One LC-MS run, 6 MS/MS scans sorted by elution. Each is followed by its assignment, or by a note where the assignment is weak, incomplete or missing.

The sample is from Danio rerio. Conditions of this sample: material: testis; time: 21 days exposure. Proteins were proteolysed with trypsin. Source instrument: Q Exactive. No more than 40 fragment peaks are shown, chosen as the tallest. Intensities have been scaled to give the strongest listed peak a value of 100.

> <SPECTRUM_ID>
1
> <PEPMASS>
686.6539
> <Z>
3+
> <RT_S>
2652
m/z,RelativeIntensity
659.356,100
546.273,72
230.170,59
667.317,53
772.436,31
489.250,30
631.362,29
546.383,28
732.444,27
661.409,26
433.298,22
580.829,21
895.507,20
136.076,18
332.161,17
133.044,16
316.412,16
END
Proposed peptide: [+229.1629]-SGDGILC[+57.0215]MNDVYGGTNR
Match confidence: probable
Alternative assignments: none
Elemental formula: C81[13C]4H137N24[15N]O30S2; Matched intensity: 70%; Cleavages seen: 5 of 16; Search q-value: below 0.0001; Measured neutral mass: 2056.940 Da
Ion assignments: imm(C(cam)) (133.044); imm(Y) (136.076); tag ion (230.170); b3 (489.250); b4 (546.273); a5 (631.362); b5 (659.356); y6 (667.317); b6 (772.436)

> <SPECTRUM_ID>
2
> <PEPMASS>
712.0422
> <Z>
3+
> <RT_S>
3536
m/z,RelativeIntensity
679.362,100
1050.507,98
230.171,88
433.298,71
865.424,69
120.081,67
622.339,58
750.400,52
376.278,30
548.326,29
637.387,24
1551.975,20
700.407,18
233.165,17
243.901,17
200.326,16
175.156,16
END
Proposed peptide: [+229.1629]-YASAGADGQIFLYDGK[+229.1629]
Match confidence: secure
Alternative assignments: none
Elemental formula: C92[13C]8H150N20[15N]2O29; Matched intensity: 84%; Cleavages seen: 8 of 15; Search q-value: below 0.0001; Measured neutral mass: 2133.105 Da
Ion assignments: imm(F) (120.081); tag ion (230.171); y1 (376.278); y2 (433.298); y3 (548.326); b4 (622.339); b5 (679.362); b6 (750.400); b7 (865.424); b9 (1050.507)

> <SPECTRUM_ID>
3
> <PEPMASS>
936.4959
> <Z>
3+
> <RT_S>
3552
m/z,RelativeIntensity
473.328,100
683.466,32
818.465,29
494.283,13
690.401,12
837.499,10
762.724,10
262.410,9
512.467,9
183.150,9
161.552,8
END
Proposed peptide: [+229.1629]-YTPVQQGNMGLNVTYGGDPIPK[+229.1629]
Match confidence: uncertain
Alternative assignments: none
Measured neutral mass: 2806.466 Da
Ion assignments: y2 (473.328); b2 (494.283); y4 (683.466); b4 (690.401); b5 (818.465); y6-H2O (837.499)

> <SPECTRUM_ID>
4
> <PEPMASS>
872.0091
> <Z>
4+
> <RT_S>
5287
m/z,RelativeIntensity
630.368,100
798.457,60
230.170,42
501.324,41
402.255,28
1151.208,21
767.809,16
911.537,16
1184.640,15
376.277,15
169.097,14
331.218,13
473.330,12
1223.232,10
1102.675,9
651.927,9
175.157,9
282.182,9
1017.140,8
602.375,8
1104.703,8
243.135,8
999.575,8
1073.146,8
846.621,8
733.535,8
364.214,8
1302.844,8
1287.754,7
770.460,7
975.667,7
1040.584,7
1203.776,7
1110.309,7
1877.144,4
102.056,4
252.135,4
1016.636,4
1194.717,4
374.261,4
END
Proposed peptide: [+229.1629]-TAVEPALEGSPTAGSLK[+229.1629]DVVEELK[+229.1629]K[+229.1629]
Match confidence: secure
Alternative assignments: none
Elemental formula: C144[13C]16H270N32[15N]4O48; Matched intensity: 92%; Cleavages seen: 18 of 24; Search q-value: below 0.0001; Measured neutral mass: 3484.007 Da
Ion assignments: imm(E) (102.056); PA internal (169.097); tag ion (230.170); LE internal (243.135); PAL internal (282.182); b1 (331.218); a2 (374.261); y1 (376.277); b2 (402.255); a3 (473.330); b3 (501.324); a4 (602.375); b4 (630.368); y7++ (651.927); y2 (733.535); y15+++ (767.809); a6 (770.460); b6 (798.457); y3 (846.621); b7 (911.537); y4 (975.667); y12++ (1016.636); y12++ 13C (1017.140); b8 (1040.584); y14++ (1102.675); y5 (1104.703); y15++ (1151.208); b10 (1184.640); y16++ (1194.717); y6 (1203.776); y17++ (1223.232); y18++ (1287.754); y7 (1302.844)

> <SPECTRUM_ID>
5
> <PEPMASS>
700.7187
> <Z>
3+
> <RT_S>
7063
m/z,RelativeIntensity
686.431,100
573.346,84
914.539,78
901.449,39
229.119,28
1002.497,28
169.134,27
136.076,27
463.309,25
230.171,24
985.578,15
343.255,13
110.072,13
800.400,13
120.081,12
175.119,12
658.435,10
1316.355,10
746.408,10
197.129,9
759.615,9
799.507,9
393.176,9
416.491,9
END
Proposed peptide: [+229.1629]-ITEIIDAITTTATSHQR
Match confidence: secure
Alternative assignments: none
Elemental formula: C87[13C]4H155N24[15N]O31; Matched intensity: 76%; Cleavages seen: 10 of 16; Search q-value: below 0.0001; Measured neutral mass: 2099.134 Da
Ion assignments: imm(H) (110.072); y1 (175.119); ID internal (229.119); tag ion (230.171); b1 (343.255); b3 (573.346); a4 (658.435); b4 (686.431); b5 (799.507); y7 (800.400); y8 (901.449); b6 (914.539); b7 (985.578); y9 (1002.497)

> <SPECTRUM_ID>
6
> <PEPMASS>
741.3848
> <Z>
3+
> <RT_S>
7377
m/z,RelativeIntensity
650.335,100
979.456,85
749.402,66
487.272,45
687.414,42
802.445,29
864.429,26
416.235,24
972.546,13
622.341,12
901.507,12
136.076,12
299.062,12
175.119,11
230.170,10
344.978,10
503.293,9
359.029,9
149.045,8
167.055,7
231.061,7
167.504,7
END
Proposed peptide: [+229.1629]-ADAYVDDLSAAVDAILTNR
Match confidence: secure
Alternative assignments: none
Elemental formula: C93[13C]4H157N24[15N]O34; Matched intensity: 91%; Cleavages seen: 12 of 18; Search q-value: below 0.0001; Measured neutral mass: 2221.133 Da
Ion assignments: imm(Y) (136.076); y1 (175.119); tag ion (230.170); DD internal (231.061); b2 (416.235); b3 (487.272); y4 (503.293); a4 (622.341); b4 (650.335); y6 (687.414); b5 (749.402); y7 (802.445); b6 (864.429); y8 (901.507); y9 (972.546); b7 (979.456)